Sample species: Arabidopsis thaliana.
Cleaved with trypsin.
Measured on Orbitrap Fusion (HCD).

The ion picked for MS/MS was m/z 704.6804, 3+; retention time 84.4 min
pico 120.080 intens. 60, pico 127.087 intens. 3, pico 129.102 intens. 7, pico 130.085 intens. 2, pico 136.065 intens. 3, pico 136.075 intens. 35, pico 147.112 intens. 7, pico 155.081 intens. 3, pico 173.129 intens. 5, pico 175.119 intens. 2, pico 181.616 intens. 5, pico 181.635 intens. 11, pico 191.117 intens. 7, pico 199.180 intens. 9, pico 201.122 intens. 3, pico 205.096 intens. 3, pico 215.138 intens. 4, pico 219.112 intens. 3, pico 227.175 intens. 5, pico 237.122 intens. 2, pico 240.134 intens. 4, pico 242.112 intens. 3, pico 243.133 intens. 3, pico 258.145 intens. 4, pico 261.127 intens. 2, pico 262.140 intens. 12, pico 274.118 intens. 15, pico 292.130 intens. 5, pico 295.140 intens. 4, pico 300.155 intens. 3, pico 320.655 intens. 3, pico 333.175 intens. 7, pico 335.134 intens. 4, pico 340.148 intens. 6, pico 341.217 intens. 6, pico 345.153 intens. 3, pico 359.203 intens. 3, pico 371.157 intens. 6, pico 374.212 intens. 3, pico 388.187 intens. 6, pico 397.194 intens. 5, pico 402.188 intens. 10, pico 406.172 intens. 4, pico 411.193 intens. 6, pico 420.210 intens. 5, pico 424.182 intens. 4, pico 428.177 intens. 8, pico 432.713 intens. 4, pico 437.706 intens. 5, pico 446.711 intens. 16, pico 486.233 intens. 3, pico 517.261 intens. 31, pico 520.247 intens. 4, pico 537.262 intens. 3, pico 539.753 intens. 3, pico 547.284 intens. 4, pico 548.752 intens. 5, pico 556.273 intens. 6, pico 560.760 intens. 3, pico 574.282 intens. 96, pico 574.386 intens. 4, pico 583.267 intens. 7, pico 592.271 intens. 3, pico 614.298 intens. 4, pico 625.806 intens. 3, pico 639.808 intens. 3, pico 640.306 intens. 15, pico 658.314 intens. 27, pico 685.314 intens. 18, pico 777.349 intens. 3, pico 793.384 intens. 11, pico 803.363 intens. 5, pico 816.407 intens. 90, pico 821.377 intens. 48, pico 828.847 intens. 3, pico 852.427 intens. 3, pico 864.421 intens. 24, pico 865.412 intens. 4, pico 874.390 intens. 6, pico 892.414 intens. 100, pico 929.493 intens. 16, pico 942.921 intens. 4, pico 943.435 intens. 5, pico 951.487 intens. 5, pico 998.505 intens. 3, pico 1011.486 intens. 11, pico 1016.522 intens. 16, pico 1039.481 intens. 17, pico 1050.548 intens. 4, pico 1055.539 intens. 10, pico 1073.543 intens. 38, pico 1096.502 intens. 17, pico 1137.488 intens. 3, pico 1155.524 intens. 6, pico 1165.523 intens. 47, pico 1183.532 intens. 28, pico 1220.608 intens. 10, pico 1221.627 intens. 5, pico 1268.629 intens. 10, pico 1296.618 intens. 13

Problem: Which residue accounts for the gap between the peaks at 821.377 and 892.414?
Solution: The gap equals 71.037 and corresponds to alanine (A), which has a residue mass of 71.037.

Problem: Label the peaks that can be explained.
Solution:
  147.11 y1 +K
  262.14 y2 +D
  333.18 y3 +A
  420.21 y4 +S
  517.26 y5 +P
  574.28 y6 +G
  816.41 y8 +LE
  929.49 y9 +I
  1016.52 y10 +S
  1073.54 y11 +G
  1220.61 y12 +F
  486.23 b4
  658.31 b6 +AT
  821.38 b7 +Y
  411.19 b7++
  892.41 b8 +A
  446.71 b8++
  1039.48 b9 +F
  520.25 b9++
  1096.50 b10 +G
  548.75 b10++
  1183.53 b11 +S
  592.27 b11++
  1296.62 b12 +I
  129.10 y1-H2O
  130.09 y1-NH3
  556.27 y6-H2O
  685.31 y7-H2O
  998.51 y10-H2O
  1055.54 y11-H2O
  640.31 b6-H2O
  320.66 b6-H2O++
  803.36 b7-H2O
  402.19 b7-H2O++
  437.71 b8-H2O++
  539.75 b10-H2O++
  1165.52 b11-H2O
  583.27 b11-H2O++
  639.81 b12-H2O++
  793.38 a7
  864.42 a8
  1011.49 a9
  1268.63 a12
  127.09 internal GP-CO
  155.08 internal GP
  173.13 internal SI-CO
  191.12 internal AF-CO
  199.18 internal IL-CO
  201.12 internal SI
  205.10 internal FG
  215.14 internal LE-CO
  219.11 internal AF
  227.18 internal IL
  240.13 internal GSI-H2O
  242.11 internal GPS
  243.13 internal LE
  258.15 internal GSI
  274.12 internal FGS-H2O
  292.13 internal FGS
  300.16 internal LEG
  371.16 internal EGPS
  120.08 imm(F)
  136.08 imm(Y)

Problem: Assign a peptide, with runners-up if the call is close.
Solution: EREAATYAFGSILEGPSADK
Assignment confidence: very strong

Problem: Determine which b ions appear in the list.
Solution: b4, b6, b7, b8, b9, b10, b11 and b12.

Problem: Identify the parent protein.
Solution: Importin subunit beta-1 (KPNB1, Q9FJD4), residues 383 to 402.

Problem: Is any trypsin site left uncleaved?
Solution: After R2; 1 in total.